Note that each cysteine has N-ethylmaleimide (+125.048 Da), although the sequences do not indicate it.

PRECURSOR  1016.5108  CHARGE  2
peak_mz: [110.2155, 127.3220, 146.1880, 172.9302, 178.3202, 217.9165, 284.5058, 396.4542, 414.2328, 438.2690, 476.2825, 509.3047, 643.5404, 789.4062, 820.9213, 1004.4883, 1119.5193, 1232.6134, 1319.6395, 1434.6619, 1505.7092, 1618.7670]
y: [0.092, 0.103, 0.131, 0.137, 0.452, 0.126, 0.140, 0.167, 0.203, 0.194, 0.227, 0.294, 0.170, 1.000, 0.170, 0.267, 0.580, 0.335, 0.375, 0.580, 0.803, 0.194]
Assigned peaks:
y4: 476.2825
y7 +PSE: 789.4062
y9 +SQ: 1004.4883
y10 +D: 1119.5193
y11 +L: 1232.6134
y12 +S: 1319.6395
y13 +D: 1434.6619
y14 +A: 1505.7092
y15 +L: 1618.7670
b5: 414.2328
b6-H2O: 509.3047
Call: AIAASLADSLDSQPSELTSR
How sure: strong, 90%
Modifications: none
Cleavages seen: 9 of 19
Neutral mass: 2031.007 Da
Residues the ladder does not order: A1-S5, S12-Q13, P14-E16, L17-R20

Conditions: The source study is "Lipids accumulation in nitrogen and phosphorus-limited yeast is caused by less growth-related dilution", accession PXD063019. Species listed for the study: Yarrowia lipolytica and Rhodotorula toruloides. Sample details: strain: IFO0880; material: cells; method: label-free data-dependent acquisition, Orbitrap Fusion Lumos. The peptides result from digestion with trypsin. Fragmentation = HCD.